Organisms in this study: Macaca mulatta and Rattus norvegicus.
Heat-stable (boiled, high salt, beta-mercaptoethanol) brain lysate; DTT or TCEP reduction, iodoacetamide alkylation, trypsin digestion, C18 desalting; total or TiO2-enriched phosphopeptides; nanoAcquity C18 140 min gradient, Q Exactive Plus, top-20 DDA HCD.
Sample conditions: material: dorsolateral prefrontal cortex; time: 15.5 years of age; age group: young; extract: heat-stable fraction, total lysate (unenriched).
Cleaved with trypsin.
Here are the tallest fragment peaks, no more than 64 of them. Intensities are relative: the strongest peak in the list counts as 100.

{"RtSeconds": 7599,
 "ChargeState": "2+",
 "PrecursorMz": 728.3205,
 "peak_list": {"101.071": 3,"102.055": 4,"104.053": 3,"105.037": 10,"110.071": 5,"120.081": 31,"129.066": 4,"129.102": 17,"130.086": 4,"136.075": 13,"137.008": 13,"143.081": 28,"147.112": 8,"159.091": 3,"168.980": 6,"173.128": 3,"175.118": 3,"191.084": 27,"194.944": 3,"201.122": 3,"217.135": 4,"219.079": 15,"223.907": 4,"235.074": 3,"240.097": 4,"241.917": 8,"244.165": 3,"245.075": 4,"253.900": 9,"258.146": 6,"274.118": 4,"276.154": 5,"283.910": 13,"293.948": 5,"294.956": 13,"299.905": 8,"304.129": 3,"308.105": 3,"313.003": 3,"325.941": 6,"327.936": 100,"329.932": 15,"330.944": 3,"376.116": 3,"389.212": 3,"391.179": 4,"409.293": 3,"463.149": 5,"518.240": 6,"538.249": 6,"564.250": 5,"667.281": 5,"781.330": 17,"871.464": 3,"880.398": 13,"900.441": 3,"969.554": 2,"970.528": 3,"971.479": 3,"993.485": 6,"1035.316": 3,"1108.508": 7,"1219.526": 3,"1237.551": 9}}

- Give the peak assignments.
  147.112 → y1 +K
276.154 → y2 +E
391.179 → y3 +D
538.249 → y4 +F
781.330 → y6 +NE
880.398 → y7 +V
993.485 → y8 +L
1108.508 → y9 +D
1237.551 → y10 +E
219.079 → b2 +SM
463.149 → b4 +ED
129.102 → y1-H2O
130.086 → y1-NH3
258.146 → y2-H2O
191.084 → a2
376.116 → int(MED)
102.055 → imm E
104.053 → imm M
120.081 → imm F

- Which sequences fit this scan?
  SMEDLVNEFDEK (confident, 99%)

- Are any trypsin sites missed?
  Count: 0.

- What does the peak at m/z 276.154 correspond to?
  Ion: y2. m/z: 276.154. Corresponds to the last 2 residues (EK), charge 1+.

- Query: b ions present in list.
  b2 and b4.